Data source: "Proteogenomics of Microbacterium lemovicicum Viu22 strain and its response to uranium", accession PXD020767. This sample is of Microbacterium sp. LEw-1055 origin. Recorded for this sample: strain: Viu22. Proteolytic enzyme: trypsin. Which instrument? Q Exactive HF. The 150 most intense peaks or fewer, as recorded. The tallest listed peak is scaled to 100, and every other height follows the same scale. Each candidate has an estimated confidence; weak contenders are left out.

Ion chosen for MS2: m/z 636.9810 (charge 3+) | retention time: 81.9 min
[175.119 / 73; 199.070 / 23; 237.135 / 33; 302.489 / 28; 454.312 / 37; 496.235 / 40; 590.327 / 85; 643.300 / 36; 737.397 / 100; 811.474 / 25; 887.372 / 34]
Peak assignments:
175.119 → y1
590.327 → y5
737.397 → y6
237.135 → b2
496.235 → b5
643.300 → b6
887.372 → b8
Suggested sequence: HVGMAFEDATLFSQTVR (90%)
Mods: none | Chemical formula: C84H129N23O26S | Calculated monoisotopic mass: 1907.9200 Da | Intensity explained: 78% | Bond coverage: 7 of 16 | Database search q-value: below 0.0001 | Observed mass: 1907.921 Da | Order taken from the database: H1-V2, G3-A5, E7-D8, A9-L11, S13-V16